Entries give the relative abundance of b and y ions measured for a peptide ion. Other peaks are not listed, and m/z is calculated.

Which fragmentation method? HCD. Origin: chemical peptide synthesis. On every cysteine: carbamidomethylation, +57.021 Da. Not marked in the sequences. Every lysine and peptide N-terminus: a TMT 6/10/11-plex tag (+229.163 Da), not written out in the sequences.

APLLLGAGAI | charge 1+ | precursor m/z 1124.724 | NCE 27
[
301.2073/450 b1
388.2191/20 y5
398.2601/40 b2
501.3031/60 y6
511.3441/310 b3
614.3872/40 y7
624.4282/750 b4
737.5123/1000 b5
794.5338/350 b6
824.5240/540 y9
865.5709/610 b7
922.5923/300 b8
993.6295/550 b9
]

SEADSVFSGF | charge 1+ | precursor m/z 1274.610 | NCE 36
[
166.0863/10 y1
317.2022/120 b1
446.2448/260 b2
517.2819/110 b3
632.3089/1000 b4
719.3409/670 b5
818.4093/210 b6
965.4777/90 b7
1052.5098/30 b8
1109.5312/10 b9
]

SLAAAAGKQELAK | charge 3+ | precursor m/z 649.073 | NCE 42
[
317.2022/990 b1
376.2757/780 y1
430.2863/740 b2
447.3128/630 y2
501.3234/1000 b3
560.3969/510 y3
564.8607/230 b8(2+)
572.3605/850 b4
587.8817/70 y6(2+)
616.3923/150 y7(2+)
628.8900/160 b9(2+)
643.3976/780 b5
651.9109/150 y8(2+)
687.4294/170 y9(2+)
689.4395/240 y4
693.4113/410 b10(2+)
714.4348/440 b6
722.9481/150 y10(2+)
749.9533/140 b11(2+)
758.4666/190 y11(2+)
771.4562/240 b7
785.4719/100 b12(2+)
815.0086/90 y12(2+)
817.4981/400 y5
]

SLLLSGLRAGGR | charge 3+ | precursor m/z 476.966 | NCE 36
[
175.1190/220 y1
232.1404/30 y2
258.6537/40 y5(2+)
289.1619/160 y3
315.1957/40 y6(2+)
317.2022/170 b1
343.7065/70 y7(2+)
360.1990/440 y4
387.2225/70 y8(2+)
430.2863/680 b2
443.7645/100 y9(2+)
500.3065/160 y10(2+)
535.3502/90 b8(2+)
543.3704/1000 b3
556.8486/180 y11(2+)
599.3795/20 b10(2+)
627.8902/190 b11(2+)
629.3842/50 y6
656.4544/240 b4
686.4056/20 y7
743.4865/80 b5
773.4377/50 y8
800.5079/150 b6
886.5217/30 y9
913.5920/30 b7
999.6058/10 y10
]

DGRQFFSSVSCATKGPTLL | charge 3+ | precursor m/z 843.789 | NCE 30
[
245.1860/242 y2
345.1971/727 b1
417.2270/212 b5(2+)
443.2864/212 y4
490.7612/182 b6(2+)
500.3079/273 y5
534.2772/212 b7(2+)
577.7932/636 b8(2+)
627.3275/1000 b9(2+)
670.8434/606 b10(2+)
750.8588/818 b11(2+)
786.3773/485 b12(2+)
836.9012/303 b13(2+)
857.5658/394 y6
958.6135/545 y7
980.5151/182 b6
1015.5302/879 b14(2+)
1029.6505/273 y8
1044.0409/455 b15(2+)
1093.0854/545 y18(2+)
1143.0911/273 b17(2+)
1189.6812/333 y9
1276.7133/545 y10
]